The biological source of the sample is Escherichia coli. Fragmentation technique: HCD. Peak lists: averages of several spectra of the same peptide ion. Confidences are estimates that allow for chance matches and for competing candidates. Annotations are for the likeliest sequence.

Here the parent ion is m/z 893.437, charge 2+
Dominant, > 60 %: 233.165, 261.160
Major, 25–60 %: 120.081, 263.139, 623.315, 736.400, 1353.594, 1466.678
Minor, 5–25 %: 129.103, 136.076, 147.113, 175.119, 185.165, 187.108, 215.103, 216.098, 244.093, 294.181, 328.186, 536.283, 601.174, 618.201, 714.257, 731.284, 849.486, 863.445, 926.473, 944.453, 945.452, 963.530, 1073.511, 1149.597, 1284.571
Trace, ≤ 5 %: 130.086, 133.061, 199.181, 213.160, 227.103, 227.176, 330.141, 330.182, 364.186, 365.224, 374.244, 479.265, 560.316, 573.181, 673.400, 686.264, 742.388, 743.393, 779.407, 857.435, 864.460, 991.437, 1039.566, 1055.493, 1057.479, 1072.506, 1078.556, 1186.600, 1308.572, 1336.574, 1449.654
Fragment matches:
147.11 → y1
294.18 → y2
479.27 → y4
536.28 → y5
623.32 → y6
736.40 → y7
849.49 → y8
963.53 → y9
1078.56 → y10
1149.60 → y11
261.16 → b2
374.24 → b3
129.10 → y1-H2O
130.09 → y1-NH3
233.17 → a2
199.18 → int LI-CO
227.18 → int LI
330.14 → int SGNA
120.08 → Imm-F
Proposed peptides: {"LFLCC[Carbamidomethyl]ADNLISGNAFK": 0.99}
Modifications: carbamidomethylation on C5 | Elemental formula: C79H124N20O23S2 | Theoretical neutral mass: 1784.8590 Da | Residues the ladder does not order: L1-F2, C4-C5, N13-A14